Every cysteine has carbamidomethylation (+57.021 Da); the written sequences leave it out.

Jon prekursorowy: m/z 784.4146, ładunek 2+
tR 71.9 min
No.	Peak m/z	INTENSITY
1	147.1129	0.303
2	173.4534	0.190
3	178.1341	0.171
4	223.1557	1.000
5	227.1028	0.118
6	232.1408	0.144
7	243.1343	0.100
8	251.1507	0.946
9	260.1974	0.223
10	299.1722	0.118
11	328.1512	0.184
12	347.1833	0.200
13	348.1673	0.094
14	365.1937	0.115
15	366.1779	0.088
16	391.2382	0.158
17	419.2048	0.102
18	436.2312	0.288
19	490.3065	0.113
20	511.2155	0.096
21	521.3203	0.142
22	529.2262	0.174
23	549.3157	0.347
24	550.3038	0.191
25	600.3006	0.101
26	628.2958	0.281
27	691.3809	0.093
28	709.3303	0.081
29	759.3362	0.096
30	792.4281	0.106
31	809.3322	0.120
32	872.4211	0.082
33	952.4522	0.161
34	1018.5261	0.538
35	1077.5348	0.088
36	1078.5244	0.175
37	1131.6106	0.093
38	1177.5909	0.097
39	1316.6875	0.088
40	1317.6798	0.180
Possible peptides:
- HLNALPETSNVMLK isolated at M+1 | 80%
- HLN[+0.9840]ALPETSNVMLK | 5%
The extra dalton could be deamidation or an isotope peak.
Labelled peaks (first sequence): {"147.1129": "y1", "223.1557": "a2", "227.1028": "int. PE", "251.1507": "b2", "260.1974": "y2", "299.1722": "int. LNA", "328.1512": "int. PET", "347.1833": "b3-18", "348.1673": "b3-17", "365.1937": "b3", "391.2382": "y3", "419.2048": "b4-17", "436.2312": "b4", "490.3065": "y4", "521.3203": "a5", "529.2262": "int. PETSN", "549.3157": "b5", "628.2958": "int. PETSNV", "691.3809": "y6", "792.4281": "y7", "1018.5261": "y9", "1077.5348": "b10", "1131.6106": "y10", "1316.6875": "y12", "1317.6798": "y12 iso1"}

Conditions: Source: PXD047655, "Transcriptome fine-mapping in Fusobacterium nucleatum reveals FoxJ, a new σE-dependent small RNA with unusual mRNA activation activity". Organism(s): Fusobacterium nucleatum subsp. nucleatum ATCC 23726. Cleaved with trypsin. Setup: Orbitrap Fusion, HCD.